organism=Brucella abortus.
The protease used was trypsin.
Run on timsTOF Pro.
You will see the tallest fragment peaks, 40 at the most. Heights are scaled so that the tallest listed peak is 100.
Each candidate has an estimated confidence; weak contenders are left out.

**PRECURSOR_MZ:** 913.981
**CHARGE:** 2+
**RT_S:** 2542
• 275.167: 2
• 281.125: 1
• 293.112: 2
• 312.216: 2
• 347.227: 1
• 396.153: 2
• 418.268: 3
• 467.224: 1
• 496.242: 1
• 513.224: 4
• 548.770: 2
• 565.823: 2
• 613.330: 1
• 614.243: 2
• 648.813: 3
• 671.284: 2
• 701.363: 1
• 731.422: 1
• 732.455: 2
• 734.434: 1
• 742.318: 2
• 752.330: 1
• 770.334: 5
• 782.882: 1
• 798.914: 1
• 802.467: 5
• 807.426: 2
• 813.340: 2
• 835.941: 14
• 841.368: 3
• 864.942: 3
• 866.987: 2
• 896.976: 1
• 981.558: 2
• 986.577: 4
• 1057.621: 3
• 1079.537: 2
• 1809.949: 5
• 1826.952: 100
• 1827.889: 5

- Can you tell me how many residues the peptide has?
  Its length is 19 residues.

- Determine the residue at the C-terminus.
  K = lysine.

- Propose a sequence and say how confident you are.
  VGGPSDQEAALAEAIATVK, probability 0.99

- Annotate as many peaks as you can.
    347.227 y3
  418.268 y4
  513.224 b6
  731.422 y7
  752.330 b8-H2O
  770.334 b8
  798.914 y16-NH3^2
  802.467 y8
  807.426 y16^2
  835.941 y17^2
  841.368 b9
  986.577 y10
  1057.621 y11
  1826.952 prec

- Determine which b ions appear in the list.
  b6, b8 and b9.